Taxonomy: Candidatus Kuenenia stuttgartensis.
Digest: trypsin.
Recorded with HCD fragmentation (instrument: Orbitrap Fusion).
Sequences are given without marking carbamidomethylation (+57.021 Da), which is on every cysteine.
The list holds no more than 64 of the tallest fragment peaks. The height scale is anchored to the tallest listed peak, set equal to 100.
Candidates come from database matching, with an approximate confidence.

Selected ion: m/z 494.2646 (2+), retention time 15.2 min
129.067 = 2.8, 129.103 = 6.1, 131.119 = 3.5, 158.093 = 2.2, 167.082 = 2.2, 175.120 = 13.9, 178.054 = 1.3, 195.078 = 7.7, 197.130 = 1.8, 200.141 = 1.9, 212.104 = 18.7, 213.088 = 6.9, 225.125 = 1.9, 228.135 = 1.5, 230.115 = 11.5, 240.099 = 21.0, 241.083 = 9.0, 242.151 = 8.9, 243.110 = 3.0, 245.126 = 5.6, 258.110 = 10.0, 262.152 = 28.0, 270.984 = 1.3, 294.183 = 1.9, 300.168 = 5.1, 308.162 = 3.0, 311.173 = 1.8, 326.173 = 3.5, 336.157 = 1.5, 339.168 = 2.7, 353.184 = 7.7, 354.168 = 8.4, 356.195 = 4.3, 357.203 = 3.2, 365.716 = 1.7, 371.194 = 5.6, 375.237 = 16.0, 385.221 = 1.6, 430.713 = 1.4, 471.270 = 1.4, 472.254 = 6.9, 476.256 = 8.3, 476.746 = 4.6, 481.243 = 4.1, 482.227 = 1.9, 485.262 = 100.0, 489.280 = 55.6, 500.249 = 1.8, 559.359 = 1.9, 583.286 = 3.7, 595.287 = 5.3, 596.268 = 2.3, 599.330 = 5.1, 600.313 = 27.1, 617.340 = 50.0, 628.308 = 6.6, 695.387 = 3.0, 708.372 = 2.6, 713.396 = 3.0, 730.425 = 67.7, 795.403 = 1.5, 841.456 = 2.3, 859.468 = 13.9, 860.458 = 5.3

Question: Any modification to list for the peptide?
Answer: No reportable modification.

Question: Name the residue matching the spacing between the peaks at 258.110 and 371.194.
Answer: A gap of 113.084 fits leucine or isoleucine (L/I), residue mass 113.084.

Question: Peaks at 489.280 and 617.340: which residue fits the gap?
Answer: The observed gap, 128.060, agrees with the residue mass of glutamine (Q), 128.059.

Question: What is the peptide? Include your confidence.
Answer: QELQNISR
P(correct): 0.99

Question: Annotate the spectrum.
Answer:
175.120,y1
262.152,y2
375.237,y3
489.280,y4
617.340,y5
730.425,y6
365.716,y6++
859.468,y7
258.110,b2
371.194,b3
158.093,y1-NH3
245.126,y2-NH3
471.270,y4-H2O
472.254,y4-NH3
599.330,y5-H2O
600.313,y5-NH3
300.168,y5-H2O++
713.396,y6-NH3
357.203,y6-NH3++
841.456,y7-H2O
240.099,b2-H2O
241.083,b2-NH3
353.184,b3-H2O
354.168,b3-NH3
481.243,b4-H2O
482.227,b4-NH3
595.287,b5-H2O
596.268,b5-NH3
708.372,b6-H2O
795.403,b7-H2O
230.115,a2
485.262,p-H2O++
200.141,internal NI-CO
228.135,internal NI
242.151,internal LQ
243.110,internal QN
356.195,internal LQN

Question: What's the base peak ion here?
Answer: What appears at m/z 485.262 is p-H2O++, namely the whole peptide after loss of water.

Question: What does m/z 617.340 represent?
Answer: Ion: y5. m/z: 617.340. Corresponds to the last 5 residues (QNISR), charge 1+.